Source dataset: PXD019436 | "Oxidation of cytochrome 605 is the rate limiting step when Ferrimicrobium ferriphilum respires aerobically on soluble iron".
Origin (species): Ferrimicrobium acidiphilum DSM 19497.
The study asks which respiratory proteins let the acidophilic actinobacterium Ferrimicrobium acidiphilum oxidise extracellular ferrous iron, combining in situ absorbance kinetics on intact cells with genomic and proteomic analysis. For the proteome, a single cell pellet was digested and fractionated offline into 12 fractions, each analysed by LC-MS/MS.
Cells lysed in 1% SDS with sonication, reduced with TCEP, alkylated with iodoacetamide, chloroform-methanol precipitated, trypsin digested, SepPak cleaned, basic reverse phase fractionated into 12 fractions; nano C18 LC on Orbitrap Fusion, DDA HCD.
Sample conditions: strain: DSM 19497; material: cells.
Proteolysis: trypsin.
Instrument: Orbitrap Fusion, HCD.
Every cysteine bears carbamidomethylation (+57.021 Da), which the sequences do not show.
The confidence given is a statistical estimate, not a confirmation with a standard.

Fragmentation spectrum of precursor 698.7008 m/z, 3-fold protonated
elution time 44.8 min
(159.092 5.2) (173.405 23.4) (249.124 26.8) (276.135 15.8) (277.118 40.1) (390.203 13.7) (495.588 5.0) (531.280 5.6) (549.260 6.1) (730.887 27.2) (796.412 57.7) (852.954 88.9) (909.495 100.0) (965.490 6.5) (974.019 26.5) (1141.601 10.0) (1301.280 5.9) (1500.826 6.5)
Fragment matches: 249.124 a2, 277.118 b2, 390.203 b3, 730.887 y12²⁺, 796.412 y13²⁺, 852.954 y14²⁺, 909.495 y15²⁺, 965.490 b16-H2O²⁺, 974.019 y16²⁺, 1141.601 y10
Proposed peptide: FQ[+0.9840]ILMYRPLYFFGVGNK, 0.90
Modifications: deamidation on Q2
Calculated monoisotopic mass: 2093.0808 Da
Precursor error: -0.1 ppm
Matched intensity: 84%
Bonds covered: 6 of 16
Taxon: Ferrimicrobium acidiphilum